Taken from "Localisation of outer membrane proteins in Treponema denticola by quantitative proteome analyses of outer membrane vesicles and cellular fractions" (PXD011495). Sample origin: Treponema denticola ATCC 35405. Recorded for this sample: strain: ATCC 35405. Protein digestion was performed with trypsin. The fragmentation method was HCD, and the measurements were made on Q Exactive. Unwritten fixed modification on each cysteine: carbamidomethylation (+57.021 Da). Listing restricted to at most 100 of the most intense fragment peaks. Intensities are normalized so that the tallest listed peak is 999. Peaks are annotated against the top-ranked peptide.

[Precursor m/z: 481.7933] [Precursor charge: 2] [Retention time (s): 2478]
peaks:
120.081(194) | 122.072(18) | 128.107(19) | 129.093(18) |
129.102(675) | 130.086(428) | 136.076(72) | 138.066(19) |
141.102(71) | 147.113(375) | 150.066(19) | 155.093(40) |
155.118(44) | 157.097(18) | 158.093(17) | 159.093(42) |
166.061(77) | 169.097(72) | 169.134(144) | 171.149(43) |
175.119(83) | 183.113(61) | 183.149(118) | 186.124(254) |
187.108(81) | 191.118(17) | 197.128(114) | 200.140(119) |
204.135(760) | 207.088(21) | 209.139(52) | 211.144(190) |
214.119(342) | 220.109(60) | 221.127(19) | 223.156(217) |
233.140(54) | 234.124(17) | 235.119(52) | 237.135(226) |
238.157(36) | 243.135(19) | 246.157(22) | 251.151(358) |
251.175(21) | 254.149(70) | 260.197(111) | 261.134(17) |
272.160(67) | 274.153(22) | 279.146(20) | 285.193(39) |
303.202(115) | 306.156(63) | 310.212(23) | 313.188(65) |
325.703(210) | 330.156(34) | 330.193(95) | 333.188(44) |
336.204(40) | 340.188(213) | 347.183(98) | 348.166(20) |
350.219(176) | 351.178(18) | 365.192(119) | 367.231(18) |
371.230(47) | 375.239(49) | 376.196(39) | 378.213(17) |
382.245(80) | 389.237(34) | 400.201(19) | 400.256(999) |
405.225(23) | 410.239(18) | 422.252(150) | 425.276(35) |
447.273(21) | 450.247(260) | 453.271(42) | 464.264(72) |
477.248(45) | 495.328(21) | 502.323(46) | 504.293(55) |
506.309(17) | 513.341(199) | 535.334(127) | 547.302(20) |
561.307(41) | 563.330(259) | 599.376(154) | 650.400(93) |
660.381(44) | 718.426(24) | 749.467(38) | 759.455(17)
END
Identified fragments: 147.113 [y1+ +K] | 204.135 [y2+ +G] | 303.202 [y3+ +V] | 400.256 [y4+ +P] | 513.341 [y5+ +L] | 650.400 [y6+ +H] | 325.703 [y6++] | 749.467 [y7+ +V] | 375.239 [y7++] | 214.119 [b3+ +GGV] | 313.188 [b4+ +V] | 450.247 [b5+ +H] | 563.330 [b6+ +L] | 660.381 [b7+ +P] | 759.455 [b8+ +V] | 129.102 [y1-H2O+] | 130.086 [y1-NH3+] | 187.108 [y2-NH3+] | 285.193 [y3-H2O+] | 382.245 [y4-H2O+] | 186.124 [a3+] | 422.252 [a5+] | 535.334 [a6+] | 157.097 [internal-GV] | 169.134 [internal-PV-CO] | 183.149 [internal-LP-CO] | 197.128 [internal-PV] | 209.139 [internal-VH-CO] | 211.144 [internal-LP] | 223.156 [internal-HL-CO] | 237.135 [internal-VH] | 251.151 [internal-HL] | 254.149 [internal-PVG] | 310.212 [internal-LPV] | 336.204 [internal-VVH] | 350.219 [internal-VHL] | 367.231 [internal-LPVG] | 447.273 [internal-VHLP]
Top candidate: GGVVHLPVGK
Certainty: confident, 99%
Runners-up: none found
Elemental formula: C44H75N13O11 | Explained intensity: 71% | Bond coverage: 7 of 9 | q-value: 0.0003 | Organism: Treponema denticola | Measured neutral mass: 961.572 Da | Residues whose order the peaks leave open: G1-V3